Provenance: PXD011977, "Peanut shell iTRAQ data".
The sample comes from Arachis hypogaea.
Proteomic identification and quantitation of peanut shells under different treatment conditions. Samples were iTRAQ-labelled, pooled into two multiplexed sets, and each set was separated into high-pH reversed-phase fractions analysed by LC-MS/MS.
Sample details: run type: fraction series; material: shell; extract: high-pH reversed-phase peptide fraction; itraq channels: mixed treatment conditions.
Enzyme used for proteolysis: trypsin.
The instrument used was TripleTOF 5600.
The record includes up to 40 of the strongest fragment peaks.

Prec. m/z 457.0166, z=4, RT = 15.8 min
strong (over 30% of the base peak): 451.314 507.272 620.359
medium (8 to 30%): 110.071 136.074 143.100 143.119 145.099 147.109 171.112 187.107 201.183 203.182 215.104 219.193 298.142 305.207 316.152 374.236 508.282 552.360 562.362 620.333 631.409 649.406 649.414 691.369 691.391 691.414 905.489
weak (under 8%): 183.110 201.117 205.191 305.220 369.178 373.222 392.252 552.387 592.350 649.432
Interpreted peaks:
451.314  y1 +K(+304.21)
552.360  y2 +T
649.414  y3 +P
392.252  b1 +(+304.21)-S
507.272  b2 +D
620.359  b3 +I
691.391  b4 +A
905.489  b6 +VD
631.409  y3-H2O
592.350  a3
143.119  internal-AV-CO
171.112  internal-AV
187.107  internal-VD-CO
215.104  internal-VD
316.152  internal-DVT
First choice: (+304.21)-SDIAVDVTAPTK(+304.21) - 99%
Formula: C66[13C]14H137N19[15N]2O26; Error: -4.4 ppm; Explained intensity: 53%; Bond coverage: 8 of 11; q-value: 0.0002; Protein: MICOS complex subunit MIC60 (Ahy_B03g063449, A0A444ZX73); Residues: 166-177; Neutral mass: 1824.037 Da; Order taken from the database: V5-D6, V7-A9